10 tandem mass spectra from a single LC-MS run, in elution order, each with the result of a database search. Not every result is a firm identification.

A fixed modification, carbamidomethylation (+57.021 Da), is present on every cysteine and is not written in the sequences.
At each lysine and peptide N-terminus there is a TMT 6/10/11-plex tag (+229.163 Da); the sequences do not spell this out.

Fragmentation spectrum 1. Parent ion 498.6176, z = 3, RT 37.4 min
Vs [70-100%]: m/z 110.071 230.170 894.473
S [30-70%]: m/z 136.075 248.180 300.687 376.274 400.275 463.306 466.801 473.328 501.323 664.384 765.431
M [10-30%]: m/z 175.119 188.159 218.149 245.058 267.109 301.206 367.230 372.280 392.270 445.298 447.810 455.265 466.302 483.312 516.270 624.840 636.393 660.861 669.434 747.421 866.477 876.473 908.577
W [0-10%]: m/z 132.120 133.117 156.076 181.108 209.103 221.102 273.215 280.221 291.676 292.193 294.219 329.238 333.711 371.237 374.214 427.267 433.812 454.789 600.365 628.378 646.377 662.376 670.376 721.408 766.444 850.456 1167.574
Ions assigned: none made
Shortlist: no confident match

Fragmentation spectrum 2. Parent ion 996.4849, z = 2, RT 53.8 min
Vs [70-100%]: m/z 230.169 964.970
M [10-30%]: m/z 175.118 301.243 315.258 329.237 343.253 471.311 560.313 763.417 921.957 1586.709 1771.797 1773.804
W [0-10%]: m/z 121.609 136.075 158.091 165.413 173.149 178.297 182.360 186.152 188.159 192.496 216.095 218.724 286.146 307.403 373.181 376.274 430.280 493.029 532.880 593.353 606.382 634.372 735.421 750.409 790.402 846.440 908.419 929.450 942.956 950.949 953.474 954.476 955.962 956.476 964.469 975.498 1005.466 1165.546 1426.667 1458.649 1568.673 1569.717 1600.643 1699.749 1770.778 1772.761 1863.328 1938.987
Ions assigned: 136.075 = imm. Y, 158.091 = y1-NH3, 175.118 = y1, 230.169 = whole tag, 315.258 = a1, 343.253 = b1, 373.181 = y3-NH3, 471.311 = b2, 560.313 = y5, 606.382 = a3, 634.372 = b3, 735.421 = a4, 763.417 = b4, 790.402 = y7, 975.498 = b6-CH4SO, 1165.546 = y10-CH4SO
Shortlist:
- IQYEM(ox)EYTEGISQR	probable, 85%
- something unlisted	unlikely, 15%

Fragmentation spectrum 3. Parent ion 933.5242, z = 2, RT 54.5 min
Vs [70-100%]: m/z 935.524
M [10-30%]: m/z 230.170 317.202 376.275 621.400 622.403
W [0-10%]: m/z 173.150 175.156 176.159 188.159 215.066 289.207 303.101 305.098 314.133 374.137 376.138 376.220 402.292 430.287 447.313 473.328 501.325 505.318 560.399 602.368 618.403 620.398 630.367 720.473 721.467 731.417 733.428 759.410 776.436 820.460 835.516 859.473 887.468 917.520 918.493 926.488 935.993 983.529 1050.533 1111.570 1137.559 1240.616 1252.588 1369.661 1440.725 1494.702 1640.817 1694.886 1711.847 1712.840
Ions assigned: none made
Shortlist: unknown

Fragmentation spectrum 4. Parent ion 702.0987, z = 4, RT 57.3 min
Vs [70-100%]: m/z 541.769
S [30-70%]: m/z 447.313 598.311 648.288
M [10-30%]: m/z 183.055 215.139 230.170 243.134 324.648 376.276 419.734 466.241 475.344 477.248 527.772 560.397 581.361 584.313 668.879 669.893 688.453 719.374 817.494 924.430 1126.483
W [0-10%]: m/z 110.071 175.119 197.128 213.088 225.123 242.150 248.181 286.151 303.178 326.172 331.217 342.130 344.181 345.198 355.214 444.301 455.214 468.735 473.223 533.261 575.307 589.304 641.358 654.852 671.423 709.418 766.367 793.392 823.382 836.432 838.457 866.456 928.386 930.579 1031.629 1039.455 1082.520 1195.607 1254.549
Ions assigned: 110.071 = imm. H, 175.119 = y1, 230.170 = whole tag, 419.734 = b6^2+, 477.248 = b7^2+, 541.769 = b8^2+, 589.304 = b9-H2O^2+, 598.311 = b9^2+, 654.852 = b10^2+, 838.457 = b6, 1082.520 = b8, 1195.607 = b9
Shortlist:
- AHETVADELISCPGCERVYLTR	unlikely, 25%
- something unlisted	likely, 75%

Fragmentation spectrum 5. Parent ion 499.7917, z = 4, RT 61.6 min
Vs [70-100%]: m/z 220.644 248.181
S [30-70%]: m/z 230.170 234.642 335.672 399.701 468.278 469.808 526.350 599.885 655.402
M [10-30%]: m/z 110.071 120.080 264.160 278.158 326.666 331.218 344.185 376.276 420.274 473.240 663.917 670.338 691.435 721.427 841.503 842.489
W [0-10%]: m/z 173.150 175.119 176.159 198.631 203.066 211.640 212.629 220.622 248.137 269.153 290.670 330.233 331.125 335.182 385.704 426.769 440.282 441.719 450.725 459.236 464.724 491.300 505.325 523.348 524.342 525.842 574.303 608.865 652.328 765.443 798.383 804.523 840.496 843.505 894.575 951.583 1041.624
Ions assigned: 110.071 = imm. H, 120.080 = imm. F, 230.170 = whole tag, 234.642 = b2^2+, 269.153 = b3-H2O^2+, 278.158 = b3^2+, 326.666 = b4-H2O^2+, 335.672 = b4^2+, 376.276 = y1, 440.282 = a2, 468.278 = b2, 652.328 = b4-H2O, 655.402 = y7-NH3^2+, 663.917 = y7^2+, 670.338 = b4, 721.427 = y8^2+
Shortlist:
- HTSDKAFFDLK	unlikely, 35%
- something unlisted	likely, 65%

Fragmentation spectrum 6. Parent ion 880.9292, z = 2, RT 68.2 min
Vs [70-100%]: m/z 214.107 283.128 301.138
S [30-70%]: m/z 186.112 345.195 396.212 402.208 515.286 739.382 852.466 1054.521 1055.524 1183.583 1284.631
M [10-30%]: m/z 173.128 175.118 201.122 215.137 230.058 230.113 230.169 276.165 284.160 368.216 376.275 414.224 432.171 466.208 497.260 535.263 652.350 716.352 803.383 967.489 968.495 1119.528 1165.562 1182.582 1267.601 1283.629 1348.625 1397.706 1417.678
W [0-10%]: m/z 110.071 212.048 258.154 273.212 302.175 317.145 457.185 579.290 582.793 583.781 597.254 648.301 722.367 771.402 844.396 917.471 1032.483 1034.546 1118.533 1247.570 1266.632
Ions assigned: none made
Shortlist: no reliable match

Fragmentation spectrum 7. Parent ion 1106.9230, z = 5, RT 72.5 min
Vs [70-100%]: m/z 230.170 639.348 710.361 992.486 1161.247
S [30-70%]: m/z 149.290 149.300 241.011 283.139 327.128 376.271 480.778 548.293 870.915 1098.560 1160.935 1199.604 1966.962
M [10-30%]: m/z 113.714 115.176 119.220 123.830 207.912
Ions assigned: none made
Shortlist: no reliable match

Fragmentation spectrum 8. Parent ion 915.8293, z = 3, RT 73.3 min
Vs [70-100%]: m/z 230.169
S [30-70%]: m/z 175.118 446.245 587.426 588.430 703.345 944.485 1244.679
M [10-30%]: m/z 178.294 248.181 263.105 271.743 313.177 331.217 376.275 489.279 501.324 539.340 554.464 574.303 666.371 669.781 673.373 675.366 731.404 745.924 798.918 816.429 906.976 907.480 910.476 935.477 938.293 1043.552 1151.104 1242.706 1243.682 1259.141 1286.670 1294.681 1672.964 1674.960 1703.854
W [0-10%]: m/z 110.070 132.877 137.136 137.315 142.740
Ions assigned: 175.118 = y1, 230.169 = whole tag, 331.217 = b1, 446.245 = b2, 489.279 = y4, 574.303 = b3, 666.371 = y9^2+, 703.345 = b4, 731.404 = y6, 816.429 = b5, 944.485 = b6, 1043.552 = b7
Shortlist:
- TDQEIQVLEENKELENSLR	probable, 95%

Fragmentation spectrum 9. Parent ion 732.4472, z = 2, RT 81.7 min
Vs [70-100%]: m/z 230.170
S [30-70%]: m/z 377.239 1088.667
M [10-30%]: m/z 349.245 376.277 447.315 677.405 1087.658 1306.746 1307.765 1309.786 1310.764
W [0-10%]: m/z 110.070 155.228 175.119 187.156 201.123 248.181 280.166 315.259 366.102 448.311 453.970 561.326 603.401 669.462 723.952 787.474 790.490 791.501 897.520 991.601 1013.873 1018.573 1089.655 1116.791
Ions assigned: 230.170 = whole tag, 349.245 = a1, 376.277 = y1, 377.239 = b1, 447.315 = y2, 561.326 = b3, 677.405 = y4, 790.490 = y5, 1087.658 = y8
Shortlist:
- FPSLLTEAK	probable, 90%

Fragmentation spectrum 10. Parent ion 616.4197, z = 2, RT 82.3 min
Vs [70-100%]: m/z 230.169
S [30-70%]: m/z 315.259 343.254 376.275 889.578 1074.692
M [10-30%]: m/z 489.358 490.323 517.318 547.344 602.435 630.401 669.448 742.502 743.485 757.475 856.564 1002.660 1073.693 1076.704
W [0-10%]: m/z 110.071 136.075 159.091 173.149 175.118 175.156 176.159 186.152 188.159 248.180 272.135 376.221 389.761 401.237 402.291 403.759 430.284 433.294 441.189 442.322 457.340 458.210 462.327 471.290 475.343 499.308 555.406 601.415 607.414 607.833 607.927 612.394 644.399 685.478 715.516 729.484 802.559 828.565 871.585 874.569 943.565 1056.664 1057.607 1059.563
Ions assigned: 230.169 = whole tag, 315.259 = a1, 343.254 = b1, 376.275 = y1, 401.237 = int SSLL, 402.291 = a2, 430.284 = b2, 489.358 = y2, 499.308 = b3-H2O, 517.318 = b3, 607.414 = precursor-H2O^2+, 612.394 = b4-H2O, 630.401 = b4, 743.485 = b5, 802.559 = y5, 856.564 = b6, 871.585 = y6-H2O
Shortlist:
- LSSLLIK	possible, 60%
- ISSLILK	unlikely, 15%
- something unlisted	unlikely, 25%
Mass alone cannot separate the I and L versions.

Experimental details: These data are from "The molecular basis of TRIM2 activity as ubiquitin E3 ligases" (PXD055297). Species in the dataset: Homo sapiens and Mus musculus. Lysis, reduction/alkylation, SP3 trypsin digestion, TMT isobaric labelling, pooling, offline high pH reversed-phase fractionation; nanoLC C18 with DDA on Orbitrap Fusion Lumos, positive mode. Conditions of this sample: method: TMT isobaric labelling, high pH reversed-phase fractionation, nanoLC-MS/MS DDA; fraction: fraction 7. The protein sample was treated with trypsin for digestion. MS/MS fragmentation: HCD.